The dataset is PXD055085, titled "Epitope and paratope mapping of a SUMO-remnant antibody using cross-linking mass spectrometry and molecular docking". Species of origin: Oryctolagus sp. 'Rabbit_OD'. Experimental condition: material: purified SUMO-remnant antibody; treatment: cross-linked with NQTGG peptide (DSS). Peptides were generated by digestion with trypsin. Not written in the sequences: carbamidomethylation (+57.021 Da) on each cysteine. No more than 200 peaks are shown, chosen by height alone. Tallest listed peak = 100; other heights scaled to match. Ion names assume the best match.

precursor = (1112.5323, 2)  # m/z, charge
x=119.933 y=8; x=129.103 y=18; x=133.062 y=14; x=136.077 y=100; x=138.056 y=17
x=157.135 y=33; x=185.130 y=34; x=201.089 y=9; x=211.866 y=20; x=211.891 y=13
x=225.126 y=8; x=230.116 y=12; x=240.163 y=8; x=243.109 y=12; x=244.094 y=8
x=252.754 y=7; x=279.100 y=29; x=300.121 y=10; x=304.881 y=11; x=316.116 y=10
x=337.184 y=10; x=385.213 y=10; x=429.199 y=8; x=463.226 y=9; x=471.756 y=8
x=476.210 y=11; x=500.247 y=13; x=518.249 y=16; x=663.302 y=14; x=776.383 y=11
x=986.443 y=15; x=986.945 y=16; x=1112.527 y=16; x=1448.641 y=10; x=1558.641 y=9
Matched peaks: 136.077 is imm(Y), 157.135 is a2, 185.130 is b2, 201.089 is internal AE, 230.116 is internal QT, 279.100 is internal YD, 316.116 is internal DAE, 429.199 is internal DAEL, 463.226 is b4, 663.302 is b6, 776.383 is b7, 1112.527 is precursor++, 1448.641 is y13
Candidate: ALYDAELSQM[+15.9949]QTHISDTSVV (prob. 0.60)